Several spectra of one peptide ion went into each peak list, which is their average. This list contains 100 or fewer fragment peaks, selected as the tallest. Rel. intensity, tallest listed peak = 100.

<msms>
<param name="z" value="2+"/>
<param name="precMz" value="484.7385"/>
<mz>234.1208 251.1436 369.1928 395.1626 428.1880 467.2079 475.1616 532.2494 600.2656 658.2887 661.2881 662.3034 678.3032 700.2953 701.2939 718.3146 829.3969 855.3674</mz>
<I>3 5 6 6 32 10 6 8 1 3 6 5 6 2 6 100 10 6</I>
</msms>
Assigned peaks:
y3 +HGR 369.1928
y4 +Y 532.2494
y5 +E 661.2881
y6 +G 718.3146
y7 +H 855.3674
y7++ 428.1880
b2 +LH 251.1436
b5 +GEY 600.2656
y6-H2O 700.2953
y6-NH3 701.2939
Rank 1: LHGEYHGR
Confidence: 0.99
Close rivals: none
Residues whose order the peaks leave open: H6-R8

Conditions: The sample material stems from Zea mays. Fragmentation | CID.